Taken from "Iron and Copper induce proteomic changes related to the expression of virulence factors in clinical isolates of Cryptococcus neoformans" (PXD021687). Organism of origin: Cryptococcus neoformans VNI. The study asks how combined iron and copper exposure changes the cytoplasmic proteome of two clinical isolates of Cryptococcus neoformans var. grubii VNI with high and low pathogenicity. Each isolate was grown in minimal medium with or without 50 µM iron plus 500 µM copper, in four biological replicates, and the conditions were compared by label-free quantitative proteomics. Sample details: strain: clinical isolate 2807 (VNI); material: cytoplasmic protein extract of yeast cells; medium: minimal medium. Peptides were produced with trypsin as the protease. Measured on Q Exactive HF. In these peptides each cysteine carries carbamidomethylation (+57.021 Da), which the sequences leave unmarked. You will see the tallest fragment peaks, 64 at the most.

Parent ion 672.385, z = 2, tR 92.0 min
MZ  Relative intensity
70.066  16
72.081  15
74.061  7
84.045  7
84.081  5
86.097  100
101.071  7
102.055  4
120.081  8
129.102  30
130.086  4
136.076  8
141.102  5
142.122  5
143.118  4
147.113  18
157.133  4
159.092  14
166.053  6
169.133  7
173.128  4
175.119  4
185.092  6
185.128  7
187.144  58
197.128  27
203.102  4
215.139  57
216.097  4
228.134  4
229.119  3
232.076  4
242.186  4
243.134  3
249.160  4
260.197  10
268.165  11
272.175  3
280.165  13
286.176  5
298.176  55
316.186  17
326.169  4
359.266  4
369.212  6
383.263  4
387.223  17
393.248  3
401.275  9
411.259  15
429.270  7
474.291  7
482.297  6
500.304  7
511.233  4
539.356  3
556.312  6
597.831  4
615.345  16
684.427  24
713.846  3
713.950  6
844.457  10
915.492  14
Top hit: ITTIACPIDVLK
Match confidence: 0.99
Share of listed intensity explained: 79%; Backbone bonds with an ion: 9 of 11; Observed mass: 1342.755 Da
Annotation: imm. P = 70.066; imm. V = 72.081; imm. T = 74.061; imm. K-NH3 = 84.081; imm. L/I = 86.097; y1-H2O = 129.102; y1-NH3 = 130.086; y1 = 147.113; int(IA-CO) = 157.133; int(TT-H2O) = 185.092; int(IA) = 185.128; a2 = 187.144; b2-H2O = 197.128; int(TT) = 203.102; b2 = 215.139; int(ID) = 229.119; int(AC) = 232.076; y2-H2O = 242.186; y2 = 260.197; int(TIA-H2O) = 268.165; int(TIA) = 286.176; b3-H2O = 298.176; b3 = 316.186; int(PID) = 326.169; y3 = 359.266; int(TTIA) = 387.223; a4 = 401.275; b4-H2O = 411.259; b4 = 429.270; y4 = 474.291; b5-H2O = 482.297; b5 = 500.304; y10-H2O++ = 556.312; y6 = 684.427; y7 = 844.457; y8 = 915.492